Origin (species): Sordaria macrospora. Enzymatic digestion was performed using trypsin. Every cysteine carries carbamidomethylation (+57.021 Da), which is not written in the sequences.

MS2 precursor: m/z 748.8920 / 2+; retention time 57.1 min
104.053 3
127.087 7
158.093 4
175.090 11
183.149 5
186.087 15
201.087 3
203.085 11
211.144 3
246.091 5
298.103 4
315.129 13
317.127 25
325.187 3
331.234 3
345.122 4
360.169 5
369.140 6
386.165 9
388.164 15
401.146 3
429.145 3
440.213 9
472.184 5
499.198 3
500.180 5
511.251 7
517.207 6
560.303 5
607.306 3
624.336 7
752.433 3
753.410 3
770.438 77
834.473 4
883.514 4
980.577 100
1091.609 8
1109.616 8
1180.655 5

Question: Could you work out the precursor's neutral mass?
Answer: Evaluating 2 × (m/z − 1.00728) gives 1495.769 Da.

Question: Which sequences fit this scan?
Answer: AMNAEPIPLNDALK
ID confidence: 99%

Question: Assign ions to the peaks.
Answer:
mz,ion
104.05,M immonium
158.09,internal NA-CO
175.09,a2+
183.15,internal PI-CO
186.09,internal NA
201.09,internal AE
203.09,b2+
211.14,internal PI
246.09,internal MN
315.13,internal NAE
317.13,b3+
325.19,internal PLN
331.23,y3+
360.17,a4+
388.16,b4+
440.21,internal PLND
499.20,b5-H2O+
500.18,b5-NH3+
511.25,internal PLNDA
517.21,b5+
560.30,y5+
624.34,internal PLNDAL
752.43,y7-H2O+
753.41,y7-NH3+
770.44,y7+
980.58,y9+
1091.61,y10-H2O+
1109.62,y10+
1180.66,y11+

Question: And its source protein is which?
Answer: UBA domain-containing protein (SMACR_07551, A0A8S8ZZB0), residues 698 to 711.